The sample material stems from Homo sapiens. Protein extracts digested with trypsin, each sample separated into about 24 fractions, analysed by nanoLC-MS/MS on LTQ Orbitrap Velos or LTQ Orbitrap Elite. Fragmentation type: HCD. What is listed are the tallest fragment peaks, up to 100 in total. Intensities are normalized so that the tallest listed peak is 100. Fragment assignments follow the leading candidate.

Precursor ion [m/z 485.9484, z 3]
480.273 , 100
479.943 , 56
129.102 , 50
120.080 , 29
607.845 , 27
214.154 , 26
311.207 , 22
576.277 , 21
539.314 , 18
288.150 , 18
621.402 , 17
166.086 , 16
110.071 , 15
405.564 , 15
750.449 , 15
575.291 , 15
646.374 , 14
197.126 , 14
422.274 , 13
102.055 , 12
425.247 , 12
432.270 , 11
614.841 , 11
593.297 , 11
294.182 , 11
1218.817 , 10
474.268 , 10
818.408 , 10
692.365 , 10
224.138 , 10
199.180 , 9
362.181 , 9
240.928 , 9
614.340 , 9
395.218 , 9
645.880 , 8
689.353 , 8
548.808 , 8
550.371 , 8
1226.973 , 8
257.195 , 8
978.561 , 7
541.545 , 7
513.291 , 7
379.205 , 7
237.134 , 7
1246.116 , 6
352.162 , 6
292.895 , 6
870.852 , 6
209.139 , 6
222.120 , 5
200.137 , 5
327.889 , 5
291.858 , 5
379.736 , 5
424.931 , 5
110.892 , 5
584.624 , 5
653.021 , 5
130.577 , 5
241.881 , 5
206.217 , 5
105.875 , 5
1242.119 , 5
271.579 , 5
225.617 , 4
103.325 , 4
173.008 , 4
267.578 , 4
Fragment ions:
- parent-17^3, 480.27
- parent-18^3, 479.94
- imm. F, 120.08
- y10^2, 607.85
- a2, 214.15
- y5^2, 311.21
- b5-17, 576.28
- y9^2, 539.31
- b5-18^2, 288.15
- y5, 621.40
- y1, 166.09
- imm. H, 110.07
- y10^3, 405.56
- y6, 750.45
- b5-18, 575.29
- y3, 422.27
- imm. E, 102.06
- y7^2, 432.27
- b5, 593.30
- y2, 294.18
- b7-17, 818.41
- b2-18, 224.14
- b3-17, 362.18
- b11^2, 645.88
- b6-17, 689.35
- y4, 550.37
- KK internal, 257.20
- y8, 978.56
- b3, 379.21
- HV internal, 237.13
- HVD internal, 352.16
- HV-28 internal, 209.14
- AK internal, 200.14
Sequences that fit:
#1 QIHVDIEAKKKF | 99%
PTMs: none
Formula: C67H110N18O18
Calculated mass: 1454.8245 Da
Mass error: -0.8 ppm
Backbone bonds with an ion: 10 of 11
Protein match: Utrophin (UTRN, P46939)
Position in protein: 681-692
Order not shown by the fragments: Q1-I2